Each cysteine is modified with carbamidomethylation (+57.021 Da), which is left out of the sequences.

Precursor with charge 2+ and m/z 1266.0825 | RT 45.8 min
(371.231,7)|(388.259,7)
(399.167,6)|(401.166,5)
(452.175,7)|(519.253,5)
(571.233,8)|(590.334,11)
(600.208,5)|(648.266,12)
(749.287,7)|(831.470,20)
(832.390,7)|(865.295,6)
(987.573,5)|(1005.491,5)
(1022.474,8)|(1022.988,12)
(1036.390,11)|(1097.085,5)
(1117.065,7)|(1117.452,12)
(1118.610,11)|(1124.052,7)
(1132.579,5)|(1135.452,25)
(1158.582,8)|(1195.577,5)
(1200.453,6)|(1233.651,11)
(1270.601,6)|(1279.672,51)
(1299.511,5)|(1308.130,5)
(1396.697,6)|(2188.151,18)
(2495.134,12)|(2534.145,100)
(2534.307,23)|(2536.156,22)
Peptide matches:
* DGDLSTCDTAVYDMGVQLMAQLK [very strong, 99%]
Mods: only the fixed ones
Formula: C105H171N27O39S3
Calculated mass: 2530.1390 Da
Mass error: +4.5 ppm
Intensity explained: 30%
Cleavages seen: 11 of 22
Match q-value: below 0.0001
Protein match: Ammonium transporter (CCNA_01399, A0A0H3C797)
Species: Caulobacter vibrioides
Residues the ladder does not order: D1-L4, T6-C7, D8-A10, G15-V16, Q17-L18, M19-A20, Q21-K23
Fragment ions: [(1135.452, "b11"), (831.470, "y7"), (1117.452, "b11-H2O"), (1036.390, "b10"), (590.334, "y5"), (1118.610, "y10"), (1233.651, "y11"), (571.233, "b6-H2O"), (1022.474, "y18 2+"), (388.259, "y3"), (371.231, "y3-NH3"), (749.287, "b7"), (1396.697, "y12"), (987.573, "y9"), (401.166, "b4")]

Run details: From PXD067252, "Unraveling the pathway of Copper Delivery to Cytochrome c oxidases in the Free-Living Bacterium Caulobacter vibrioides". Organism: Caulobacter vibrioides NA1000. Sample details: strain: NA1000; material: whole cells. The proteins had been digested by trypsin. MS instrument: timsTOF Pro.